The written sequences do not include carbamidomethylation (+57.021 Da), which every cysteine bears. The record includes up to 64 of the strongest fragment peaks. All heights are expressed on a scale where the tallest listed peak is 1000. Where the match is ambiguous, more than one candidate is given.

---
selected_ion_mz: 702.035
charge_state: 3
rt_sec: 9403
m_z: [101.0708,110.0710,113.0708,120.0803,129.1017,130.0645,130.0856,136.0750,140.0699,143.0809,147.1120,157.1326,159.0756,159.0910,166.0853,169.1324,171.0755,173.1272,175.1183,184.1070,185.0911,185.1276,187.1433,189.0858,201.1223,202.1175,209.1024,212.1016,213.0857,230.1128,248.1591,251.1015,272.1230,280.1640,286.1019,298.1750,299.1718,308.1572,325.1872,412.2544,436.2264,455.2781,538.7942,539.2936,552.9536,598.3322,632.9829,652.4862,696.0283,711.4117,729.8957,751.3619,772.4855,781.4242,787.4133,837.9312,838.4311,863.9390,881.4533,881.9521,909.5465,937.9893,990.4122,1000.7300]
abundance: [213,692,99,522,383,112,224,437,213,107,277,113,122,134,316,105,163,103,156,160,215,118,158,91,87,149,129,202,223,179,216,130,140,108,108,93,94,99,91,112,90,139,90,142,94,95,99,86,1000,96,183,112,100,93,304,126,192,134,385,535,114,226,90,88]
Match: QTISTDYGDTLHAVQLLTK (confident)
PTMs: none
Molecular formula: C92H150N24O32
Monoisotopic mass: 2103.0848 Da
Explained intensity: 62%
Bond coverage: 9 of 18
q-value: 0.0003
Precursor neutral mass: 2103.083 Da
Peak annotations: a1+ (101.0708) | immonium H (110.0710) | y1-H2O+ (129.1017) | y1-NH3+ (130.0856) | immonium Y (136.0750) | y1+ (147.1120) | ST-H2O internal (171.0755) | IS-CO internal (173.1272) | ST internal (189.0858) | IS internal (201.1223) | a2+ (202.1175) | HA internal (209.1024) | b2-H2O+ (212.1016) | b2-NH3+ (213.0857) | b2+ (230.1128) | y2+ (248.1591) | AVQ internal (299.1718) | b3-H2O+ (325.1872) | AVQL internal (412.2544) | HAVQ internal (436.2264) | y8++ (455.2781) | precursor-H2O+++ (696.0283) | y13++ (729.8957) | y7+ (772.4855) | y14++ (787.4133) | y15++ (837.9312) | y15++ 13C (838.4311) | y16++ (881.4533) | y16++ 13C (881.9521) | y8+ (909.5465) | y17++ (937.9893)

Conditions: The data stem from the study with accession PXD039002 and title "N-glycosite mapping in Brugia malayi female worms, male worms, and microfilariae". Origin (species): Brugia malayi. The sample: material: whole worms; time: adult male; treatment: PNGase F deglycosylation in 18O water; extract: total tryptic peptides (no enrichment). Proteins were proteolysed with trypsin. Spectra were acquired on Q Exactive.